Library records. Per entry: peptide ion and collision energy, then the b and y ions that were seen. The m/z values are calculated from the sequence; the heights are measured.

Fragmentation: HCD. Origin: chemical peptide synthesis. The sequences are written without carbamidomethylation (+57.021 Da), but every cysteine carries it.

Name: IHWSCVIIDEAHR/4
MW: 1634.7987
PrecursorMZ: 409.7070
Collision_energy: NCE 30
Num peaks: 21
156.5926 1 y(2)++
175.1190 15 y(1)
192.1111 1 y(3)++
251.1503 32 b(2)
256.6324 2 y(4)++
285.1557 2 y(7)+++
312.1779 7 y(2)
314.1459 11 y(5)++
342.6497 2 b(5)++
370.6879 26 y(6)++
383.2150 17 y(3)
427.2299 9 y(7)++
437.2296 17 b(3)
476.7642 1 y(8)++
512.2576 31 y(4)
524.2616 10 b(4)
627.2845 100 y(5)
684.2922 17 b(5)
740.3686 31 y(6)
783.3607 9 b(6)
853.4526 3 y(7)

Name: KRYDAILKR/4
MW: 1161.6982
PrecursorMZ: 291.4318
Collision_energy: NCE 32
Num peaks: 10
175.1190 100 y(1)
282.1505 3 b(4)++
285.2033 3 b(2)
303.2139 60 y(2)
317.6690 10 b(5)++
416.2980 46 y(3)
448.2667 3 b(3)
529.3820 9 y(4)
563.2936 12 b(4)
634.3307 7 b(5)

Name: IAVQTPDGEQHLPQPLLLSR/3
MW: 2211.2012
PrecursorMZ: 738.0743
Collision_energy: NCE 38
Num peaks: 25
175.1190 9 y(1)
185.1284 45 b(2)
262.1510 6 y(2)
284.1969 6 b(3)
349.7316 1 y(6)++
375.2350 7 y(3)
412.2554 2 b(4)
462.2873 2 y(8)++
488.3191 5 y(4)
518.8293 1 y(9)++
587.3588 1 y(10)++
601.4032 2 y(5)
698.4559 26 y(6)
744.4201 4 y(13)++
801.9335 1 y(14)++
826.5145 3 y(7)
850.4600 11 y(15)++
900.9838 3 y(16)++
923.5673 100 y(8)
1036.6514 18 y(9)
1173.7102 10 y(10)
1301.7688 3 y(11)
1487.8329 2 y(13)
1602.8599 1 y(14)
1699.9126 2 y(15)

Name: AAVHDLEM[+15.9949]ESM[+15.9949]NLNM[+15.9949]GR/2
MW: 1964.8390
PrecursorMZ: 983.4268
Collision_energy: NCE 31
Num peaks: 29
143.0815 6 b(2)
175.1190 8 y(1)
232.1404 20 y(2)
242.1499 4 b(3)
379.2088 63 b(4)
493.2188 24 y(4)
494.2358 100 b(5)
606.3028 8 y(5)
607.3198 60 b(6)
680.2705 2 y(11)++
720.3458 16 y(6)
736.3624 52 b(7)
862.8555 38 y(14)++
867.3812 8 y(7)
883.3978 14 b(8)
912.3897 7 y(15)++
947.9083 2 y(16)++
954.4131 17 y(8)
1012.4404 15 b(9)
1083.4558 13 y(9)
1099.4724 4 b(10)
1230.4912 9 y(10)
1359.5337 11 y(11)
1360.5508 8 b(12)
1472.6178 12 y(12)
1473.6349 8 b(13)
1587.6448 14 y(13)
1587.6777 14 b(14)
1724.7036 2 y(14)

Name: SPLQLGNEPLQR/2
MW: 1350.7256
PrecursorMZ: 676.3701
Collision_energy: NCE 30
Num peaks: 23
175.1190 8 y(1)
185.0921 22 b(2)
298.1761 18 b(3)
303.1775 4 y(2)
416.2616 1 y(3)
426.2347 36 b(4)
463.7563 1 y(8)++
513.3143 39 y(4)
527.7856 3 y(9)++
539.3188 15 b(5)
584.3276 2 y(10)++
596.3402 2 b(6)
632.8541 14 y(11)++
642.3569 10 y(5)
710.3832 1 b(7)
756.3999 14 y(6)
813.4213 100 y(7)
839.4258 5 b(8)
926.5054 73 y(8)
1049.5626 1 b(10)
1054.5640 36 y(9)
1167.6481 16 y(10)
1177.6212 1 b(11)